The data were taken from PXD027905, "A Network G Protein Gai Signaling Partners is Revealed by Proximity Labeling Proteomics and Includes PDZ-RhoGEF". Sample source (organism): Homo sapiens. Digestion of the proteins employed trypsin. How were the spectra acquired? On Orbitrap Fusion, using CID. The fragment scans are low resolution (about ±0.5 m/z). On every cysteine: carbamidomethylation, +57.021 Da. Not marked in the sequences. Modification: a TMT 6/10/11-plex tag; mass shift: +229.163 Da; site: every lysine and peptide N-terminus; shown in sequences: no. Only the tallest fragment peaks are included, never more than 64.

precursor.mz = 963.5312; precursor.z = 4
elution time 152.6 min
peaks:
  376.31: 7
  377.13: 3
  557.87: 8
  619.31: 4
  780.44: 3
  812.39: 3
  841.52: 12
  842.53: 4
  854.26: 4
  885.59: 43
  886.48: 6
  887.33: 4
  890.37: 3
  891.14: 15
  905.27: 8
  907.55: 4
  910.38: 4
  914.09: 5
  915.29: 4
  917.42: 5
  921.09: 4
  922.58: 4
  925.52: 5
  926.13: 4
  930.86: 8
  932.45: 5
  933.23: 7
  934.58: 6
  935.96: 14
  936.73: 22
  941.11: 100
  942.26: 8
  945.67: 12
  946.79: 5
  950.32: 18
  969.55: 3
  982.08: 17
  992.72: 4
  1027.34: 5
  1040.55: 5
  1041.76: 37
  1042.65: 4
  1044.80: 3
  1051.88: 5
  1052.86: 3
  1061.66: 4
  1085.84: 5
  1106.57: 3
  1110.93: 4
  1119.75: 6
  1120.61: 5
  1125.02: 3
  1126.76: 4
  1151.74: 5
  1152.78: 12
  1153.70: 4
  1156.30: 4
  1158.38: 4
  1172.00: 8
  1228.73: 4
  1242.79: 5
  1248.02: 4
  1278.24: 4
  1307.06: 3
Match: LGLAEQSVLAALSQAVSLTPPGQEFPPAMVDAGK
ID confidence: 90%
Modifications: only the fixed ones
Chemical formula: C167[13C]8H286N40[15N]2O52S
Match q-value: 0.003
Taxon: Homo sapiens
Neutral mass: 3850.096 Da
Residues the ladder does not order: L1-Q6, S7-L12, S13-V16, P20-V30, D31-G33
Assigned peaks:
376.31  y1
619.31  y4
841.52  b6
842.53  b6 13C
885.59  y15²⁺
891.14  b16²⁺
935.96  y16²⁺
982.08  b18-H2O²⁺
992.72  y17²⁺
1041.76  b19²⁺
1228.73  y22²⁺